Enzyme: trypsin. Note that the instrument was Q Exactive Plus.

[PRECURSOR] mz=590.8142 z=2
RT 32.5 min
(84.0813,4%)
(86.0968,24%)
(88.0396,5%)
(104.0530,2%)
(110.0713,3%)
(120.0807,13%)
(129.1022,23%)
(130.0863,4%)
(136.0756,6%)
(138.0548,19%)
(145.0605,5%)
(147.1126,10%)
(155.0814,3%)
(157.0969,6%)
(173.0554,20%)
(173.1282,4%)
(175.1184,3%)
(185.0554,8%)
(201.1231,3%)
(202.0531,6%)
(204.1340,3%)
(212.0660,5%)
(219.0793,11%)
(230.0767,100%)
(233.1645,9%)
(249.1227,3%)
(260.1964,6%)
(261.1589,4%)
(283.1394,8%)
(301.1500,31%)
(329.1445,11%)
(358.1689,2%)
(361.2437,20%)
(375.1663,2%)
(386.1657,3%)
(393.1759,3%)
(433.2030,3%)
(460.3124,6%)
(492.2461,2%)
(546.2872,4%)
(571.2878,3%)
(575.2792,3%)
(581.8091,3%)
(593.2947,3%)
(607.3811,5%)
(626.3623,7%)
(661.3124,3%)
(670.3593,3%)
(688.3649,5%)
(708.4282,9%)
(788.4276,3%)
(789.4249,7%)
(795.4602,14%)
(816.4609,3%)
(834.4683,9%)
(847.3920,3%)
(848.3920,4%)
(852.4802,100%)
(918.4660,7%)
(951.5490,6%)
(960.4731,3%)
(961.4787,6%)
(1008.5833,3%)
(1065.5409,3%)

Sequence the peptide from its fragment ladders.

The precursor ion (m/z 590.8142, charge 2+) has a neutral mass of 1179.614 Da.

y ladder, starting at 19.018 for water plus a proton, read from the C-terminus:
y1 147.1126: +128.0948 = K
y2 260.1964: +113.0838 = L/I
y3 361.2437: +101.0473 = T
y4 460.3124: +99.0687 = V
y5 607.3811: +147.0687 = F
y6 708.4282: +101.0471 = T
y7 795.4602: +87.0320 = S
y8 852.4802: +57.0200 = G
y9 951.5490: +99.0688 = V
Step from the final y ion to the whole peptide (MH+): 229.07 = perhaps D + N (order unknown)

b-ion ladder, read starting at the N-terminus, from a single proton (1.007):
b2 173.0554: +172.0481 = perhaps D + G (order unknown)
b3 230.0767: +57.0213 = G
b4 329.1445: +99.0678 = V
b5 386.1657: +57.0212 = G

Sequence with mass gaps: <172.0481>GVGSTFVTLK. L = Leu or Ile.

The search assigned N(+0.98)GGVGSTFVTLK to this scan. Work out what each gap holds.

N(+0.98)G accounts for the 172.0481 gap (calc. 172.048).
The peptide's calculated mass is 1179.614 Da.

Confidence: firm
Identified fragments: 84.08: immonium K-NH3 | 86.10: immonium L/I | 88.04: a1 | 120.08: immonium F | 129.10: y1-H2O | 130.09: y1-NH3 | 145.06: a2 | 147.11: y1 | 157.10: int. GV | 173.06: b2 | 173.13: int. VT-CO | 201.12: int. VT | 212.07: b3-H2O | 230.08: b3 | 249.12: int. TF | 260.20: y2 | 301.15: a4 | 329.14: b4 | 358.17: a5 | 361.24: y3 | 386.17: b5 | 393.18: int. GSTF | 460.31: y4 | 581.81: precursor-H2O^2+ | 607.38: y5 | 708.43: y6 | 795.46: y7 | 834.47: y8-H2O | 852.48: y8 | 951.55: y9